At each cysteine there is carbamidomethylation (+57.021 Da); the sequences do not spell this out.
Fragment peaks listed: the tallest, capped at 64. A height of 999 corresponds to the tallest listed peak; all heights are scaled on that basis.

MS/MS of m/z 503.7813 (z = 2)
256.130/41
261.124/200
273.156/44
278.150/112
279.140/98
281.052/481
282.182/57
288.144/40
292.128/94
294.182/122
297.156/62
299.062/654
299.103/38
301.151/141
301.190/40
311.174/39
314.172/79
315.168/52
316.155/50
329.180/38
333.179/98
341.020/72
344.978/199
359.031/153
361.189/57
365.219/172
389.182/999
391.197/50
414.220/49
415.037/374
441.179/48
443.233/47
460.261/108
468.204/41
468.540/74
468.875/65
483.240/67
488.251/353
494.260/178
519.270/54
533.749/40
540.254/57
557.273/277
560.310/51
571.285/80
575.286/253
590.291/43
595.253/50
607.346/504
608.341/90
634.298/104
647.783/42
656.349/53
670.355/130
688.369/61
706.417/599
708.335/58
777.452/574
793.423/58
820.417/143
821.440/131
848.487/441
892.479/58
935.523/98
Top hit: ASAAVLEAFK (99%)
Modified residues: none; Chemical formula: C46H75N11O14; Precursor error: -1.4 ppm; Share of listed intensity explained: 31%; Organism: Myxococcus xanthus; Order not fixed by the main ion series: F9-K10
Peaks accounted for: 273.156 a(4) | 294.182 y(2) | 301.151 b(4) | 314.172 LEA internal | 329.180 SAAV internal | 365.219 y(3) | 494.260 y(4) | 607.346 y(5) | 706.417 y(6) | 777.452 y(7) | 848.487 y(8) | 935.523 y(9)

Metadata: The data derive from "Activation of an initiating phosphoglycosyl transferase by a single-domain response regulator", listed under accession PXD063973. Source organism: Myxococcus xanthus DK 1622. Sample details: strain: DK1622 background; material: cells. The protease used was trypsin. Instrument = Orbitrap Exploris 480; fragmentation = HCD.